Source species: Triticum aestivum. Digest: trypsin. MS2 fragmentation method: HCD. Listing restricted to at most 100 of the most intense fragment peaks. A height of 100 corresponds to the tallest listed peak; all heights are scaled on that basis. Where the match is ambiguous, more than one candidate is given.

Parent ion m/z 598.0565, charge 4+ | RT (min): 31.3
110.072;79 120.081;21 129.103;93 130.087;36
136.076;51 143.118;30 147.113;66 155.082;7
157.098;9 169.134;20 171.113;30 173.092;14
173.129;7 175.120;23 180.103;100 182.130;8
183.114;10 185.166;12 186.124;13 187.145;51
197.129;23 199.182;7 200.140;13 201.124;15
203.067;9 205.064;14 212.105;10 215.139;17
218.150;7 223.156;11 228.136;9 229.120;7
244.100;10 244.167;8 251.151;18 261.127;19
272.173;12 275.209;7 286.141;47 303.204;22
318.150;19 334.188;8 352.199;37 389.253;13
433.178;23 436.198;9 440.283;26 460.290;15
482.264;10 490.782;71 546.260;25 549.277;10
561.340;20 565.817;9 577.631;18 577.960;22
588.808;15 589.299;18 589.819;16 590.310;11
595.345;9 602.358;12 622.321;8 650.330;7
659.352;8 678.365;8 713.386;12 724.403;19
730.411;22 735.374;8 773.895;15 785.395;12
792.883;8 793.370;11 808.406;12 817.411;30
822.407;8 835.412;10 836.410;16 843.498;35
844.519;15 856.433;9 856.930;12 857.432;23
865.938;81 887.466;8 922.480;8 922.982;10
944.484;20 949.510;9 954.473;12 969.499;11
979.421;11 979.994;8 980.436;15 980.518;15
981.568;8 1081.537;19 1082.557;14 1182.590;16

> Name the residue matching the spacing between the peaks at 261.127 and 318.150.
The gap amounts to 57.023; the matching residue is glycine (G) at residue mass 57.021.

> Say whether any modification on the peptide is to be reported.
Yes, specifically oxidation on M2.

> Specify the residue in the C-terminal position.
It is lysine (K).

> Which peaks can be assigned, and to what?
147.113 -> y1 +K | 275.209 -> y2 +K | 389.253 -> y4 +GG | 460.290 -> y5 +A | 561.340 -> y6 +T | 724.403 -> y7 +Y | 887.466 -> y8 +Y | 944.484 -> y9 +G | 1182.590 -> y11 +TH | 773.895 -> y15^2 | 817.411 -> y16^2 +S | 865.938 -> y17^2 +P | 577.631 -> y17^3 | 922.480 -> y18^2 +L | 979.994 -> y19^2 +D | 261.127 -> b2 +IM(ox) | 318.150 -> b3 +G | 546.260 -> b5 +LD | 659.352 -> b6 +L | 129.103 -> y1-18 | 130.087 -> y1-17 | 808.406 -> y16-18^2 | 856.930 -> y17-18^2 | 857.432 -> y17-17^2 | 197.129 -> b2-64 | 482.264 -> b5-64 | 595.345 -> b6-64 | 286.141 -> internal GLD | 334.188 -> internal HLT-18 | 352.199 -> internal HLT | 433.178 -> internal M(ox)GLD | 436.198 -> internal PSGGH | 549.277 -> internal PSGGHL | 110.072 -> immonium H | 136.076 -> immonium Y | 577.960 -> y17^3 13C | 922.982 -> y18^2 13C

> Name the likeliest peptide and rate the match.
1. IM(ox)GLDLPSGGHLTHGYYTAGGKK: 99%

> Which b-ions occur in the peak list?
b2, b3, b5 and b6.

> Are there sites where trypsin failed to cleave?
1 found, after K22.